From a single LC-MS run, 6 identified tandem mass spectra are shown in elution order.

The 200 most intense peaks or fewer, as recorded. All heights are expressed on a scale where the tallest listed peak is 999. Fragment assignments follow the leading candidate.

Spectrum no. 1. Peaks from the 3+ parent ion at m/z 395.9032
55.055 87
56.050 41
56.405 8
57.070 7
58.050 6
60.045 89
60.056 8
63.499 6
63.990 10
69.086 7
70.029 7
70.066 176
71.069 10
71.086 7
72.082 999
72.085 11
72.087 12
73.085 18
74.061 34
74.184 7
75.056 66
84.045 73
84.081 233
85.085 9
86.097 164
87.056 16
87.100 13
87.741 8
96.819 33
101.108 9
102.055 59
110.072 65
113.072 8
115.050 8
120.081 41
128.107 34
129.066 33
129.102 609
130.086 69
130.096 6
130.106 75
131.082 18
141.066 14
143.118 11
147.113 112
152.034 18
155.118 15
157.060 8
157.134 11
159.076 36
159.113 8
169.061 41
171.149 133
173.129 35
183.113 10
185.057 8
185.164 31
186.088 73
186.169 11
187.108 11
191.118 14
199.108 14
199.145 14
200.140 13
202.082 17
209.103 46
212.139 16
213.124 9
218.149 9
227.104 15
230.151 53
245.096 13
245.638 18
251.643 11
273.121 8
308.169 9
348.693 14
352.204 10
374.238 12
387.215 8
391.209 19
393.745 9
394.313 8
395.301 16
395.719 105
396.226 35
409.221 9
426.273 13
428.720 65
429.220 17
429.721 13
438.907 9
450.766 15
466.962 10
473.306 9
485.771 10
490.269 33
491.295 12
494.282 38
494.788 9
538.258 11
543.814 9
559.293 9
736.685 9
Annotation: 72.082 = imm(V); 129.102 = y1-H2O; 84.081 = imm(K-NH3); 86.097 = imm(L/I); 171.149 = a2; 147.113 = y1; 60.045 = imm(S); 130.106 = y1-H2O M+1; 130.086 = y1-NH3; 494.282 = y9^2; 74.061 = y1^2; 73.085 = imm(V) M+1; 87.056 = imm(N); 450.766 = y8^2; 199.145 = b2; 348.693 = b7-NH3^2; 87.100 = imm(L/I) M+1; 374.238 = y3; 485.771 = y9-NH3^2; 543.814 = y10^2; 85.085 = imm(K-NH3) M+1; 393.745 = y7^2; 473.306 = y4; 101.108 = imm(K); 273.121 = internal SNA
Top hit: VVSNANKVNLK
ID confidence: strong
Next best: nothing close

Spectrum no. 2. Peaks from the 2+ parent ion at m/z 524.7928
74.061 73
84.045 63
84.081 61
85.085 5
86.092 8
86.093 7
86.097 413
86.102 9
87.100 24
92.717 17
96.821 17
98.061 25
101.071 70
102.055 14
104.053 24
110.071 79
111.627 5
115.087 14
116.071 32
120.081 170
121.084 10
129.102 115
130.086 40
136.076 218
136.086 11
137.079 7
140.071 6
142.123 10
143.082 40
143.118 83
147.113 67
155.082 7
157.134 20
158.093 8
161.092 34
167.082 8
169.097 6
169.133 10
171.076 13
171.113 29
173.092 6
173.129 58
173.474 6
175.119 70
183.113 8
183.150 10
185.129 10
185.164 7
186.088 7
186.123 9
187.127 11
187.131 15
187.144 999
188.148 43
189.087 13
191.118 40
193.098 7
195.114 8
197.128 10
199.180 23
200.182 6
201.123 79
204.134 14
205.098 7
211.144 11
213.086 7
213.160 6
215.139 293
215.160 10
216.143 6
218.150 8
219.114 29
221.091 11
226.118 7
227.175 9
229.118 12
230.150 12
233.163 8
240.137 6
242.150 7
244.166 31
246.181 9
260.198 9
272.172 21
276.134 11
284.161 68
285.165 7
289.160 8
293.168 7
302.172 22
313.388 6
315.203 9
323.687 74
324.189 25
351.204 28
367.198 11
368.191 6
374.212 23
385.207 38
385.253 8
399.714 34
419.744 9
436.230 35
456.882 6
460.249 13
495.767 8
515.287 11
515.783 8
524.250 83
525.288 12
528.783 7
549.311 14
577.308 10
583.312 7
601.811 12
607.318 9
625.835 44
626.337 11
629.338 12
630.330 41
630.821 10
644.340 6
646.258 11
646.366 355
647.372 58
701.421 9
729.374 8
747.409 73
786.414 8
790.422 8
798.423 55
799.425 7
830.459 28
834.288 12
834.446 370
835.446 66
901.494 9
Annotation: 187.144 = a2; 86.097 = imm(L/I); 834.446 = y7; 646.366 = y5; 215.139 = b2; 120.081 = imm(F); 201.123 = internal LS; 323.687 = y5^2; 747.409 = y6; 74.061 = a1; 175.119 = y1; 284.161 = b3-H2O; 835.446 = y7 M+1; 647.372 = y5 M+1; 173.129 = internal LS-CO; 188.148 = a2 M+1; 385.207 = b4-H2O; 436.230 = y3; 161.092 = internal ST-CO; 324.189 = y5^2 M+1; 87.100 = imm(L/I) M+1; 374.212 = y6^2; 302.172 = b3; 549.311 = y4; 189.087 = internal ST; 171.076 = internal ST-H2O; 629.338 = y5-NH3; 211.144 = internal PL; 197.128 = b2-H2O; 183.150 = internal PL-CO; 121.084 = imm(F) M+1; 183.113 = internal LS-H2O; 289.160 = y2; 158.093 = y1-NH3; 285.165 = b3-H2O M+1; 216.143 = b2 M+1
Top hit: TLSTPLFNR
ID confidence: very strong
Next best: nothing close

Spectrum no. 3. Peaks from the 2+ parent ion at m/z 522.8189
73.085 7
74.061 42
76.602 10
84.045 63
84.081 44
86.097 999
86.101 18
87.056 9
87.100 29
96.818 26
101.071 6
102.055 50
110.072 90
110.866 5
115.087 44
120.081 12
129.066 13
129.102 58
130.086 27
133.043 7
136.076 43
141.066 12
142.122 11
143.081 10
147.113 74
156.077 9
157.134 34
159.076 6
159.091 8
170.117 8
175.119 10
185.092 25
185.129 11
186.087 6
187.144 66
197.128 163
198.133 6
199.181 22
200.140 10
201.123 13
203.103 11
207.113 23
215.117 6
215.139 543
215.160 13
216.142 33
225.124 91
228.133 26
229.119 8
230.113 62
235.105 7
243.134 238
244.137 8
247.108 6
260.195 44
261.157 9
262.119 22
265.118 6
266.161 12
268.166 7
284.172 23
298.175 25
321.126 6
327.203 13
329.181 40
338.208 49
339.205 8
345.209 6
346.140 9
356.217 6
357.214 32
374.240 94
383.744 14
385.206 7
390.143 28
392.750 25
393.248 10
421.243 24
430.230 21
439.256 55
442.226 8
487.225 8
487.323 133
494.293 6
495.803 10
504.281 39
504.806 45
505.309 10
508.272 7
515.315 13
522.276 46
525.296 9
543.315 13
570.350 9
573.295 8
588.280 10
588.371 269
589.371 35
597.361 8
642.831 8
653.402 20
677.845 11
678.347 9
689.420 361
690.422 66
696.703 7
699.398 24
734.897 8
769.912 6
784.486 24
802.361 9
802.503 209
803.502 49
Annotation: 86.097 = imm(L/I); 215.139 = a2; 689.420 = y6; 588.371 = y5; 243.134 = b2; 802.503 = y7; 487.323 = y4; 374.240 = y3; 225.124 = b2-H2O; 147.113 = y1; 690.422 = y6 M+1; 84.045 = imm(E-H2O); 129.102 = y1-H2O; 439.256 = b4-H2O; 102.055 = a1; 803.502 = y7 M+1; 338.208 = b3-H2O; 260.195 = y2; 84.081 = imm(K-NH3); 74.061 = imm(T); 329.181 = internal TLN; 589.371 = y5 M+1; 216.142 = a2 M+1; 357.214 = y3-NH3; 87.100 = imm(L/I) M+1; 130.086 = y1-NH3; 228.133 = internal LN; 185.092 = internal TT-H2O; 392.750 = y7-H2O^2; 784.486 = y7-H2O; 430.230 = internal TTLN; 203.103 = internal TT; 200.140 = internal LN-CO; 393.248 = y7-H2O^2 M+1; 87.056 = imm(N); 244.137 = b2 M+1; 356.217 = b3; 345.209 = y6^2
Top hit: ELLTTLNLK
ID confidence: very strong
Next best: nothing close

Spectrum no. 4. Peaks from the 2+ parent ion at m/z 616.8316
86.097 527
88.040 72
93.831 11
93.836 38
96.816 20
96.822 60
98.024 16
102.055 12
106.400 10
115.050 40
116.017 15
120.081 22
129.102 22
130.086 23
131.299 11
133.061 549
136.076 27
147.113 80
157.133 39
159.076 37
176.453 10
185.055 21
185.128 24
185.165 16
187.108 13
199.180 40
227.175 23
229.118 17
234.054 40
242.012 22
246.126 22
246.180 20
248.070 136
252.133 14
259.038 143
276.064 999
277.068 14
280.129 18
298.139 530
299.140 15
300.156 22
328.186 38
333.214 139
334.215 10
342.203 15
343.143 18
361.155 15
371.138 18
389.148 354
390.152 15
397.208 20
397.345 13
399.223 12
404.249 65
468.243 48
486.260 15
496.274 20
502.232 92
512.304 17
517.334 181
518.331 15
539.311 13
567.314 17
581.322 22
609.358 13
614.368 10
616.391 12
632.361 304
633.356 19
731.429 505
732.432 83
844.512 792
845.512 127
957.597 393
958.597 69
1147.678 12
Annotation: 276.064 = b2; 844.512 = y8; 86.097 = imm(L/I); 731.429 = y7; 957.597 = y9; 389.148 = b3; 632.361 = y6; 517.334 = y5; 333.214 = y3; 248.070 = a2; 845.512 = y8 M+1; 502.232 = b4; 732.432 = y7 M+1; 147.113 = y1; 88.040 = a1; 958.597 = y9 M+1; 404.249 = y4; 199.180 = internal IL-CO; 157.133 = internal LA-CO; 328.186 = internal LVD; 159.076 = internal AS; 185.128 = internal LA; 227.175 = internal IL; 130.086 = y1-NH3; 129.102 = y1-H2O; 300.156 = internal DLA; 246.180 = y2; 371.138 = b3-H2O; 229.118 = internal DL; 390.152 = b3 M+1; 361.155 = a3; 277.068 = b2 M+1; 187.108 = internal SV; 399.223 = internal VDLA; 334.215 = y3 M+1
Top hit: DC[Carbamidomethyl]ILVDLASVK
ID confidence: very strong
Next best: nothing close

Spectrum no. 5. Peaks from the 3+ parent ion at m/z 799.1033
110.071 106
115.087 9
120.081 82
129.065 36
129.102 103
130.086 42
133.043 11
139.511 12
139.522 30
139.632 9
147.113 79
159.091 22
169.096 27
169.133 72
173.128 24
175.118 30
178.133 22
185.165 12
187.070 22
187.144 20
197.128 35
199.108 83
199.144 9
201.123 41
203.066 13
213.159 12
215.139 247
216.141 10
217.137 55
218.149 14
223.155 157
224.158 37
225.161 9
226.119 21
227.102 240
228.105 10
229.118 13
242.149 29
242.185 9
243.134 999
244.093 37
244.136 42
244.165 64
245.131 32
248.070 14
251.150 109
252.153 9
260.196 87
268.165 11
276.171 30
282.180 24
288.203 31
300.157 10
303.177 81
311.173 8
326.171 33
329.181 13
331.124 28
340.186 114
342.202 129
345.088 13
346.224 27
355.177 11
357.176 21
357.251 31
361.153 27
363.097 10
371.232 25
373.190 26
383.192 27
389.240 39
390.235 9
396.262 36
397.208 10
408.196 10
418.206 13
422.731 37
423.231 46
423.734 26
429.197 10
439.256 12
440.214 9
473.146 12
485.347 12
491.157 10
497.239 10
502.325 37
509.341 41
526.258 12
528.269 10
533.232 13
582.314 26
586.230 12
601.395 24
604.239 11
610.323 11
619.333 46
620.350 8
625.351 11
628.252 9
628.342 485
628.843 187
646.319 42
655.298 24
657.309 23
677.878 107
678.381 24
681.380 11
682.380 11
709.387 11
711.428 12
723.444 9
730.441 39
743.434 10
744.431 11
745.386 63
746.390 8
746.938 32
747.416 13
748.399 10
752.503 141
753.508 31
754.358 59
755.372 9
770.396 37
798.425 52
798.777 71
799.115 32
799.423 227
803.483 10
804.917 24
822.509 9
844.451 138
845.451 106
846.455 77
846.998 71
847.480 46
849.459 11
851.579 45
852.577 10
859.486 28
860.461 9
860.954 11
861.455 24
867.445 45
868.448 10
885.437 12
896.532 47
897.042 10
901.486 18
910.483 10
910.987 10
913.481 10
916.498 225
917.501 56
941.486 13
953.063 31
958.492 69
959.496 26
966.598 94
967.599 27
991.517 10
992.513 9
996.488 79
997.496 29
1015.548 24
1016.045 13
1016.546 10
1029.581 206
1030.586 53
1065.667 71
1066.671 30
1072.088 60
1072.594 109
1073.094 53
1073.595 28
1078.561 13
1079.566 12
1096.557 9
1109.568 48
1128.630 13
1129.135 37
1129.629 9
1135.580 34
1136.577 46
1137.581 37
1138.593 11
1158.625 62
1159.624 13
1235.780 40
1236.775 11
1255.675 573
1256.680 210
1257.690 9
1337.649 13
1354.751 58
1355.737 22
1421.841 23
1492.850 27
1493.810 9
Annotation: 752.503 = y7; 129.102 = y1-H2O; 966.598 = y9; 147.113 = y1; 1065.667 = y10; 846.998 = y17^2; 244.165 = y2; 896.532 = y18^2; 851.579 = y8; 130.086 = y1-NH3; 1235.780 = y12; 244.093 = b3; 129.065 = b2; 746.938 = y15^2; 357.251 = y3; 753.508 = y7 M+1; 1066.671 = y10 M+1; 331.124 = b4; 967.599 = y9 M+1; 1421.841 = y14; 485.347 = y4; 586.230 = b6-H2O; 711.428 = y14^2; 473.146 = b5-H2O; 1236.775 = y12 M+1; 133.043 = imm(C(cam)); 604.239 = b6; 491.157 = b5; 852.577 = y8 M+1; 803.483 = y16^2
Top hit: GADSC[Carbamidomethyl]LVSIAGEGLVDVPAVKLPK
ID confidence: strong
Next best: nothing close
Likely interfering peptide: IEVPEIGEEVIEIK/2 at m/z 798.94, with 243.134 = b2; 260.196 = y2; 342.202 = b3; 389.240 = y3; 439.256 = b4; 502.325 = y4; 601.395 = y5; 681.380 = b6; 867.445 = b8; 916.498 = y8; 996.488 = b9; 1029.581 = y9; 1158.625 = y10; 1255.675 = y11; 1354.751 = y12

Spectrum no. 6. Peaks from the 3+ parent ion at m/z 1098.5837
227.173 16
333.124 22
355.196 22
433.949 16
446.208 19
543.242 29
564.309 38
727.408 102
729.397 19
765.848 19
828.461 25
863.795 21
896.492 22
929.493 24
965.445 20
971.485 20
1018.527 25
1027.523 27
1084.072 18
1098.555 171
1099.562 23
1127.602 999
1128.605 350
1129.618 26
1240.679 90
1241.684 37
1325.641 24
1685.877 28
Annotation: 1127.602 = y11; 1128.605 = y11 M+1; 727.408 = y7; 1240.679 = y12; 564.309 = y11^2; 1241.684 = y12 M+1; 1685.877 = y16; 1027.523 = b20^2; 1129.618 = y11 M+2; 828.461 = y8; 1018.527 = b20-H2O^2; 1325.641 = b13; 929.493 = y9; 355.196 = y7-H2O^2; 896.492 = b8; 333.124 = internal TC[Carbamidomethyl]A; 446.208 = internal ITC[Carbamidomethyl]A; 1084.072 = b21^2; 227.173 = internal LL
Top hit: LSDPEKLLGGAEDLGITC[Carbamidomethyl]ALIPTTTPGVEIGR
ID confidence: strong
Next best: nothing close

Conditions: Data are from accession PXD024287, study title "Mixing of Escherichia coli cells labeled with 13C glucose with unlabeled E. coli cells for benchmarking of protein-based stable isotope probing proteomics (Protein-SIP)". Taxon: Escherichia coli. Benchmark for protein-based stable isotope probing (Protein-SIP) algorithms. Escherichia coli was grown to near-complete labeling on M9 glucose in which 1% or 10% of the glucose was single-carbon (13C2) or fully labeled (13C1-6) 13C glucose, in triplicate cultures. Labeled cells were then mixed with unlabeled cells at fixed ratios (50% to 99% unlabeled) to test quantification of partial labeling. Experimental condition: strain: K-12; material: cell pellet; medium: M9 minimal medium with glucose. Digestion was done with trypsin. Spectra were recorded on Q Exactive Plus using HCD fragmentation.